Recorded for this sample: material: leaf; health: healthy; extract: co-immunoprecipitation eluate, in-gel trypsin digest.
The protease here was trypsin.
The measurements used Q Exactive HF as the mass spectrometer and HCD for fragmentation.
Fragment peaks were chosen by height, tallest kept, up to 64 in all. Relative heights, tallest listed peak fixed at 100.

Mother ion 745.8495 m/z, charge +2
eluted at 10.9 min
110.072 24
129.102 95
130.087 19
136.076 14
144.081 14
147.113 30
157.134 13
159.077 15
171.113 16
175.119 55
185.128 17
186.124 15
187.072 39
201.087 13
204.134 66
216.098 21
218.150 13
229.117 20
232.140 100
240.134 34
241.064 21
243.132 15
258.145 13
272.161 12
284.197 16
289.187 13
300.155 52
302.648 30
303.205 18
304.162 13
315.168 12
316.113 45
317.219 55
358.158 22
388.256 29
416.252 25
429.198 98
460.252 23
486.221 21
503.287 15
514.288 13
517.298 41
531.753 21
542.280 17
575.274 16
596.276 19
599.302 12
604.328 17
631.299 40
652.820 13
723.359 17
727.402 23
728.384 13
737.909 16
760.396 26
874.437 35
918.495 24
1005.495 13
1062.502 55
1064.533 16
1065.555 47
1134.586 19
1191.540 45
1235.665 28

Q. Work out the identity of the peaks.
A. 232.140 y2, 429.198 b4, 1062.502 y10, 175.119 y1, 300.155 b3, 1191.540 y11, 187.072 b2, 874.437 y8, 760.396 y7, 460.252 y4, 531.753 y10++, 486.221 b5, 596.276 y11++, 575.274 y5, 159.077 a2, 652.820 y12++, 272.161 a3

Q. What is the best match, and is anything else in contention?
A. DAIEGMNGKDLDGR
Reliability: almost certain, 99%

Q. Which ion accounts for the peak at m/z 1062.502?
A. The peak at m/z 1062.502 is the ion y10, which here means the last 10 residues (GMNGKDLDGR), charge 1+.